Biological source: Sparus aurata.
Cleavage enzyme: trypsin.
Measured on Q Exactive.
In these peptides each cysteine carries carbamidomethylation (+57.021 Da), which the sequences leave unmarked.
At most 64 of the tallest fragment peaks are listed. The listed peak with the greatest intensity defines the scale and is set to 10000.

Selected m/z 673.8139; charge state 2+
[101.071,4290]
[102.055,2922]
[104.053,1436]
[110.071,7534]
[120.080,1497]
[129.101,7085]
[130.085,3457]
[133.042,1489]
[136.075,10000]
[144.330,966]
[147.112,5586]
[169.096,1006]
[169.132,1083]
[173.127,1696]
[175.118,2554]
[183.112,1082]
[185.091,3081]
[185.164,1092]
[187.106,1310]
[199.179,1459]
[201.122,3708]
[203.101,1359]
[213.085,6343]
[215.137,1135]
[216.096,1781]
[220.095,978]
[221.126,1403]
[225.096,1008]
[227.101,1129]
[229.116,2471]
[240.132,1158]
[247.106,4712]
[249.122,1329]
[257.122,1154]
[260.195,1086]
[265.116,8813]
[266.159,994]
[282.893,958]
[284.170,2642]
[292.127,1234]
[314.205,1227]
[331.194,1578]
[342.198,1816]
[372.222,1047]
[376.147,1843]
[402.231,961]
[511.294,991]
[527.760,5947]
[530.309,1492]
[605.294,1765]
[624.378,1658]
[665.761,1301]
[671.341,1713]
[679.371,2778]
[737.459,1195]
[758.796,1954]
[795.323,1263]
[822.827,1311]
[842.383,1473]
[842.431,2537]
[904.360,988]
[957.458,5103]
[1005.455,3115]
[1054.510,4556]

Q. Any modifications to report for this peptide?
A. Negative.

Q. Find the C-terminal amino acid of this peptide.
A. Lysine, i.e. K.

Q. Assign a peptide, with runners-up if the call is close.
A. EYPDYYQQIK
Probability correct: 0.99
Alternative assignments: none found

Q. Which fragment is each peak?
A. imm(Q) at 101.071, a1 at 102.055, y1-H2O at 129.101, y1-NH3 at 130.085, imm(Y) at 136.075, y1 at 147.112, y2 at 260.195, a2 at 265.116, YPD internal at 376.147, y8++ at 527.760, y5 at 679.371, PDYYQQ internal at 795.323, y6 at 842.431, y7 at 957.458, y8 at 1054.510